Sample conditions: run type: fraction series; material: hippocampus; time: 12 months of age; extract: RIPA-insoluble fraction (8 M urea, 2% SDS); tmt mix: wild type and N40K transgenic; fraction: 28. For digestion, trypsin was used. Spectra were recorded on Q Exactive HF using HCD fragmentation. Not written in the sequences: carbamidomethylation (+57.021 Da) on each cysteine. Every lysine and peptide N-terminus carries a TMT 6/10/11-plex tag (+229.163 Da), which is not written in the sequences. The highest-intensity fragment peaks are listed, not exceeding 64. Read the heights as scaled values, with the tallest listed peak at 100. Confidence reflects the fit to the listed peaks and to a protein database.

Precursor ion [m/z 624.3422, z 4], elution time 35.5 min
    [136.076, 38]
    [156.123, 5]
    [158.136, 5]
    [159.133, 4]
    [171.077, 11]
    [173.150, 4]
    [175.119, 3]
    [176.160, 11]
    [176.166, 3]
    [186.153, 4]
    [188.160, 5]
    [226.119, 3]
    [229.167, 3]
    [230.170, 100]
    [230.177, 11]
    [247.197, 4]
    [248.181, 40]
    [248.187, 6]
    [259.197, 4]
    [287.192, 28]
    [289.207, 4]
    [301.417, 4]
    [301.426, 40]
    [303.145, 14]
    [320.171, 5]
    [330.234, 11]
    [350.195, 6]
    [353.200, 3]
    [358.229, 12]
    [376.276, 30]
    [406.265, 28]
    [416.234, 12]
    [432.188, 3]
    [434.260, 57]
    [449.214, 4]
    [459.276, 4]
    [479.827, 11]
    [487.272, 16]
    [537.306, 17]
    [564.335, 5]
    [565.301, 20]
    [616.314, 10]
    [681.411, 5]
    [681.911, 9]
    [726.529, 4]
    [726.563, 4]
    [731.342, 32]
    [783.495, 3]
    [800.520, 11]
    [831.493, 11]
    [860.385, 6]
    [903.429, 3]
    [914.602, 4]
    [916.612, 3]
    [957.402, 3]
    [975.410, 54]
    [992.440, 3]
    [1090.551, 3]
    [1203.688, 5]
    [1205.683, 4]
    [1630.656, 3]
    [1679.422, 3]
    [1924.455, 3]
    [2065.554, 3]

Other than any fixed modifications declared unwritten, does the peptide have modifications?
Negative.

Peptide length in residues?
It has 14 residues.

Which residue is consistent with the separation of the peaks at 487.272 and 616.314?
The gap comes to 129.042. The residue that fits is glutamate (E), residue mass 129.043.

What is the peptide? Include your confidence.
QEEDEDYRELPQKK
Assignment confidence: high, 99%
Lower-ranked matches: none

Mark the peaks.
* 376.276 = y1
* 479.827 = y4^2
* 358.229 = b1
* 487.272 = b2
* 616.314 = b3
* 731.342 = b4
* 860.385 = b5
* 975.410 = b6
* 957.402 = b6-18
* 330.234 = a1
* 459.276 = a2
* 449.214 = int. YRE
* 136.076 = immonium Y
* 230.170 = tag ion

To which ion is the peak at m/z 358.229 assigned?
Peak at m/z 358.229, assigned b1: the first residue (Q), charge 1+.

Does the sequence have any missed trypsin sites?
2, on the C-terminal side of R8 and K13.

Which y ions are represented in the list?
y1 and y4.

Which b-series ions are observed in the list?
b1, b2, b3, b4, b5 and b6.